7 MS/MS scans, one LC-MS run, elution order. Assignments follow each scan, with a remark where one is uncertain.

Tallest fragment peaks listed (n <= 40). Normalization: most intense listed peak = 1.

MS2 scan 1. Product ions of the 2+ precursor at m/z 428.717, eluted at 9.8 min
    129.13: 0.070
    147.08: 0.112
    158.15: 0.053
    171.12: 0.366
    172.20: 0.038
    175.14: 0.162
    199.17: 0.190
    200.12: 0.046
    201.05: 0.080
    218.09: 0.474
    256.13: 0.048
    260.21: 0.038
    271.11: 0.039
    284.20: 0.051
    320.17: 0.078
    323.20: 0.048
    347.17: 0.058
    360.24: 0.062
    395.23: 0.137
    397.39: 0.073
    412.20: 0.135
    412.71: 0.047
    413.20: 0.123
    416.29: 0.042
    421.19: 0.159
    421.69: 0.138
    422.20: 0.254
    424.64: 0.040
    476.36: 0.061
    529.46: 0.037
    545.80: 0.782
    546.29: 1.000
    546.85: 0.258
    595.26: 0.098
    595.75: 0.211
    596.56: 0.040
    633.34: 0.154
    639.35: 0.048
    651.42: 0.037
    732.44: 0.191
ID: none found
Observed mass: 855.419 Da

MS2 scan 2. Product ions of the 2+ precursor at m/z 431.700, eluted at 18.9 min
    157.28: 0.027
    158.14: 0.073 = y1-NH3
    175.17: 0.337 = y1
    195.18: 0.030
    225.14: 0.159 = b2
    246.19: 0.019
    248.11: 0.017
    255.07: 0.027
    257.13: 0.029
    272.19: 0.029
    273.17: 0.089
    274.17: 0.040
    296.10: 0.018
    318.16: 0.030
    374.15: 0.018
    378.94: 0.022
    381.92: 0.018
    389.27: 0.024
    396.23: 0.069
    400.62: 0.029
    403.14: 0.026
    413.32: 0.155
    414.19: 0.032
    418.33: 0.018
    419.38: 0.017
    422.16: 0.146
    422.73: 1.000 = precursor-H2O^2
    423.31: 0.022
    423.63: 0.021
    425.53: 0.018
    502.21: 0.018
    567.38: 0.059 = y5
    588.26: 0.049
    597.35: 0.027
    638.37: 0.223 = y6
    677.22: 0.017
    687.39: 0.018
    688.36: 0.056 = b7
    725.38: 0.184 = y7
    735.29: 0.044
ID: HSAGFGMR 0.60; alternatively other 0.40
Observed mass: 861.385 Da

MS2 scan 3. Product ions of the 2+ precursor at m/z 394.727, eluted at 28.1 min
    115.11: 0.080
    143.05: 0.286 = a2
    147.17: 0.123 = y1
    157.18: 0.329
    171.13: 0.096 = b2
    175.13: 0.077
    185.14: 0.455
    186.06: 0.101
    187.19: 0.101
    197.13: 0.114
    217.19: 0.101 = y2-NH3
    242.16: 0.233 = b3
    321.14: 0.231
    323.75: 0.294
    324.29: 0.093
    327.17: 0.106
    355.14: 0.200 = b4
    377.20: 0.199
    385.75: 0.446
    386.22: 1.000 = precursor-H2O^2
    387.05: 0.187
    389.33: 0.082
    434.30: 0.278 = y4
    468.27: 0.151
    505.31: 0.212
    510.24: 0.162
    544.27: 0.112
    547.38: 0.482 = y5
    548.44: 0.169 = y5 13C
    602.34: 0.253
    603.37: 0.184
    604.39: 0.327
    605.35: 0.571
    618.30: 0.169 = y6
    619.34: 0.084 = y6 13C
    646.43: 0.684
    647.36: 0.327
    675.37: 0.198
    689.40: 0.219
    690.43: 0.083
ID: AVALEASK 0.35; alternatively LGLPSSSK 0.15; alternatively VAAIMQR 0.15; alternatively other 0.35
Observed mass: 787.439 Da

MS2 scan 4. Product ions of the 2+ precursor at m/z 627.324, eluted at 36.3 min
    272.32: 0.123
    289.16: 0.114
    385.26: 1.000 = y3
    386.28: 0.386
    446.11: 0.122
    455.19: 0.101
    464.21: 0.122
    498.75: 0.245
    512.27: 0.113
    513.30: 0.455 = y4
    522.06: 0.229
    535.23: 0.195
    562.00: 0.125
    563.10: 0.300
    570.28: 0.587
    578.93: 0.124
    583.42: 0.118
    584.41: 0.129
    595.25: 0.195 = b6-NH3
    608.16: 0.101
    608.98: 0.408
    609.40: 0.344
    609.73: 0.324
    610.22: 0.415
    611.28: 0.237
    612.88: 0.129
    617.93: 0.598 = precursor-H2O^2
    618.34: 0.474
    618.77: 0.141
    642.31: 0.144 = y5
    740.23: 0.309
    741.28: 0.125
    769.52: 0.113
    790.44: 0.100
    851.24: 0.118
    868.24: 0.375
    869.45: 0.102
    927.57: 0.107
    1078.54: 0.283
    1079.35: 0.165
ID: [-17.0265]-QSSNLVEQLPR 0.75; alternatively other 0.25
Observed mass: 1252.633 Da

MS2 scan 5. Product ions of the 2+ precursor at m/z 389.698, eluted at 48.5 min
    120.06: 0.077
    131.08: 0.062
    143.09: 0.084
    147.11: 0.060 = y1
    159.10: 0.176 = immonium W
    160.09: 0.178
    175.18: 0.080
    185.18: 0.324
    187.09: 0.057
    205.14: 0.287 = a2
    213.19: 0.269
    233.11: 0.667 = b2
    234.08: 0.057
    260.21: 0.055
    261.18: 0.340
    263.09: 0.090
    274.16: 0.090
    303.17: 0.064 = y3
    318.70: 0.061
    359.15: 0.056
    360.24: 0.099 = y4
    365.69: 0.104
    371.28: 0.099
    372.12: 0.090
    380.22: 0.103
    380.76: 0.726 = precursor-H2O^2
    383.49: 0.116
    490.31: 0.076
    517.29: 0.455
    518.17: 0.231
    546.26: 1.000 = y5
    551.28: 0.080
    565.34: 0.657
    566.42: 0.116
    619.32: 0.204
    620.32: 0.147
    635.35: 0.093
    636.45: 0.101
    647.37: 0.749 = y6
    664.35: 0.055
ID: MTWGGVK 0.80; alternatively other 0.20
Observed mass: 777.381 Da

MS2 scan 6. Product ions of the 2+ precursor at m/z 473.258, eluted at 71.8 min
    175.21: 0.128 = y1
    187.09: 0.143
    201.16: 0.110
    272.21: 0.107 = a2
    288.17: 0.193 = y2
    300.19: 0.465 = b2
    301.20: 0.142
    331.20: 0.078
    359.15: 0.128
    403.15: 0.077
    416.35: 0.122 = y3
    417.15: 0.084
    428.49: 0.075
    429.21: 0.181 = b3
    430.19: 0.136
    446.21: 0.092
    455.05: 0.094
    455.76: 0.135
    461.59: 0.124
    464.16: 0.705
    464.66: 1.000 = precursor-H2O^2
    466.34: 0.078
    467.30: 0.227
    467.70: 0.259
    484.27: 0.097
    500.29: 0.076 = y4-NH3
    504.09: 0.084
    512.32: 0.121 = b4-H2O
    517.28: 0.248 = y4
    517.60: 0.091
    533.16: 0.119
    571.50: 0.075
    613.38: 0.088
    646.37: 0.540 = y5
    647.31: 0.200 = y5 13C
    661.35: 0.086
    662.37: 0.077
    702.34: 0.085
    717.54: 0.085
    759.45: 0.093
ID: LWETQLR 0.80; alternatively other 0.20
Observed mass: 944.501 Da

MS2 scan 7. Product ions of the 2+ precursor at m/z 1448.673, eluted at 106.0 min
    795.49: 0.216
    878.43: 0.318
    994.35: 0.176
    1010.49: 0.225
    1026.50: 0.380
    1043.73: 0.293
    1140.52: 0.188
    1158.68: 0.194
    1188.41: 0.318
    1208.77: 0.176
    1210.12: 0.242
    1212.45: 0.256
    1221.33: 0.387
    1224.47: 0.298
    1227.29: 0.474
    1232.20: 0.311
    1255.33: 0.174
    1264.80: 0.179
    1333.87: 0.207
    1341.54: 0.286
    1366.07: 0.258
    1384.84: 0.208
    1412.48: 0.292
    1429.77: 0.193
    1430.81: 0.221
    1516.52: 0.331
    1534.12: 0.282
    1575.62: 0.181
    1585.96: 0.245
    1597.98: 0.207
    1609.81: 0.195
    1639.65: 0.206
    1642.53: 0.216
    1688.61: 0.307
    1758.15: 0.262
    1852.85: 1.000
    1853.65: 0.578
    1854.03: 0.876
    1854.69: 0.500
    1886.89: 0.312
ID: not identified
Observed mass: 2895.331 Da

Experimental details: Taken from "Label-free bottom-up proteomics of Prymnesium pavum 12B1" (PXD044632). Source species: Prymnesium parvum. Sample conditions: strain: 12B1; material: lyophilized cell pellet; extract: tryptic peptides (urea/SDS lysate). Enzyme: trypsin. Instrument and fragmentation method: Orbitrap Fusion, CID. The fragment scans are low resolution (about ±0.5 m/z).